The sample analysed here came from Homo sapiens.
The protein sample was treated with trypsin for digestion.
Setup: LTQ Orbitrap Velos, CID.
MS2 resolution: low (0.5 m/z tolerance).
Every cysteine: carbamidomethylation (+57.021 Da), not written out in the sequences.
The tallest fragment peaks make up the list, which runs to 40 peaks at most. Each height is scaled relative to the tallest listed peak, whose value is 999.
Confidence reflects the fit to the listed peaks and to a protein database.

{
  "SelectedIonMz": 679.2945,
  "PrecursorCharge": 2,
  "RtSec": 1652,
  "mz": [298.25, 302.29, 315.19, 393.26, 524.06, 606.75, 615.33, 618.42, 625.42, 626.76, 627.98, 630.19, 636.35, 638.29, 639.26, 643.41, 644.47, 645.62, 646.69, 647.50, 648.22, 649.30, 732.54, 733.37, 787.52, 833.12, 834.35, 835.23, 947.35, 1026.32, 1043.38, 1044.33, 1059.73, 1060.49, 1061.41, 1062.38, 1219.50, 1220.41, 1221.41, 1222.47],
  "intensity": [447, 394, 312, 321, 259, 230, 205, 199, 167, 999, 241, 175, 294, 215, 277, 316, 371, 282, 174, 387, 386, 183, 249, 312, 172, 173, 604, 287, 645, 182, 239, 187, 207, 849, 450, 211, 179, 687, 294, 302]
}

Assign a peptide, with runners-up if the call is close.
HCLLTCEECK[+8.0142] - 99%

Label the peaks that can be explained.
315.19 y2 | 393.26 b3-H2O or b6^2+ | 625.42 b5 | 733.37 y5 | 834.35 y6 | 835.23 y6 isotope | 947.35 y7 | 1043.38 b8 | 1044.33 b8 isotope | 1060.49 y8 | 1061.41 y8 isotope | 1220.41 y9 | 1221.41 y9 isotope

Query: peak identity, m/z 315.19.
m/z 315.19 is identified as y2, representing the last 2 residues (CK), charge 1+.

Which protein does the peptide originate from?
OCIA domain-containing protein 2 (OCIAD2, Q56VL3), residues 129 to 138.